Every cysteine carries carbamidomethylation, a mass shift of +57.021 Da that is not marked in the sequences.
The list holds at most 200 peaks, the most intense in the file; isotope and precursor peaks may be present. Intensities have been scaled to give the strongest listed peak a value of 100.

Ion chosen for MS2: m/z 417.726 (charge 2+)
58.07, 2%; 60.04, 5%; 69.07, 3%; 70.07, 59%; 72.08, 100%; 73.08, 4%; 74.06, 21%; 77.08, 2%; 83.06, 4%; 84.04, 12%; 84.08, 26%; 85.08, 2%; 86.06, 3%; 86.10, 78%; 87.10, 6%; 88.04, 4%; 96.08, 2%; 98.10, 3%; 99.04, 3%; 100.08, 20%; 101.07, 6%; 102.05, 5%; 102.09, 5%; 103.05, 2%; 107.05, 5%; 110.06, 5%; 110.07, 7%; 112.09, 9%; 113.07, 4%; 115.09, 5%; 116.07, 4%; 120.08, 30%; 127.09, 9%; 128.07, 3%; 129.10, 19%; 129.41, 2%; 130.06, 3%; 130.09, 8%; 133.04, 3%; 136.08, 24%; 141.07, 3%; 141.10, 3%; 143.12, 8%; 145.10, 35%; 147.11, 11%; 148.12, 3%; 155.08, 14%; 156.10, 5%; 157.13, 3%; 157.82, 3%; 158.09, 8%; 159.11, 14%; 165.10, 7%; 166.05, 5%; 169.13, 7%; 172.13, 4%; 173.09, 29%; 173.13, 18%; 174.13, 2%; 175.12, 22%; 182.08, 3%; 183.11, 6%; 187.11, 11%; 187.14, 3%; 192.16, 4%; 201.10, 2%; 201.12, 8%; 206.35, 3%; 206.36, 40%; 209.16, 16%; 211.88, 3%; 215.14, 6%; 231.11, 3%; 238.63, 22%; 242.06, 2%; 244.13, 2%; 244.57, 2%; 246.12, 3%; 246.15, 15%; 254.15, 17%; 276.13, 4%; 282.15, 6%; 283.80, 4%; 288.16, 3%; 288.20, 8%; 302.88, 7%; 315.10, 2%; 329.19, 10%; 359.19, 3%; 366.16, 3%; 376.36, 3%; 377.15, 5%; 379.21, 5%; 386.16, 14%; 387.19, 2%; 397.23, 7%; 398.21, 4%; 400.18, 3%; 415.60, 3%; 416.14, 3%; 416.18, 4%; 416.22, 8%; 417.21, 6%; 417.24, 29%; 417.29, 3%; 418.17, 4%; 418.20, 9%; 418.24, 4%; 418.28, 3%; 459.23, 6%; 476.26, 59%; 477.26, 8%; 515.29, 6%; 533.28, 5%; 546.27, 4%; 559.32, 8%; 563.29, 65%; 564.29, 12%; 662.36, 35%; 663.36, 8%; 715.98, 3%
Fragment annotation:
- imm. P, 70.07
- a1, 74.06
- imm. K-NH3, 84.08
- imm. K-NH3+i, 85.08
- imm. R-NH3, 112.09
- imm. F, 120.08
- y1-H2O, 129.10
- y1-NH3, 130.09
- a2, 145.10
- y1, 147.11
- y1+i, 148.12
- b2-H2O, 155.08
- b2, 173.09
- b4^2, 238.63
- y3, 359.19
- b4-NH3, 459.23
- b4, 476.26
- b4+i, 477.26
- y4, 515.29
- y5, 662.36
- y5+i, 663.36
Assignment: TAFRN(deam)PK 30% / ATVSPGRF 5% / another sequence or form 65%
More than one peptide fits the precursor and some of the fragments.
Neutral mass: 833.437 Da

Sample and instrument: Taxonomy: Mus musculus. Proteolysis: trypsin. Which instrument and fragmentation? Q Exactive and HCD.